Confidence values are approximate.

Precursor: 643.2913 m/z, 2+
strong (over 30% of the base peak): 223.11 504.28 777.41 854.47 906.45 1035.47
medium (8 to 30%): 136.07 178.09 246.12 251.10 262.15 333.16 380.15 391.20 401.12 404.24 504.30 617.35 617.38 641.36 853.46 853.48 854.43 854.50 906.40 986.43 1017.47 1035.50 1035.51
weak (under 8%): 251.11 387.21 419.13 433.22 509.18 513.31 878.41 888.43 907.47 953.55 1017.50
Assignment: SYEEC(+57.02)IIESR
Confidence in the match: confident
Competing matches: nothing close
Elemental formula: C53H84N14O21S
Monoisotopic mass: 1284.5656 Da
Mass error: +1.9 ppm
Matched intensity: 55%
Bond coverage: 7 of 9
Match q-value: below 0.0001
Observed mass: 1284.568 Da
Fragment assignments: imm. Y (136.07) | a2 (223.11) | b2 (251.10) | y2 (262.15) | b3 (380.15) | y3 (391.20) | y4 (504.28) | b4 (509.18) | y5 (617.35) | y6 (777.41) | y7-18 (888.43) | y7 (906.45) | y8-18 (1017.47) | y8 (1035.47)

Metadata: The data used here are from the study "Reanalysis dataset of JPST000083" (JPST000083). The analysed material came from Homo sapiens. Experimental condition: strain: 414C2 induced pluripotent stem cell line; material: cells. The protein sample was treated with trypsin for digestion. What were the spectra measured on? TripleTOF 5600.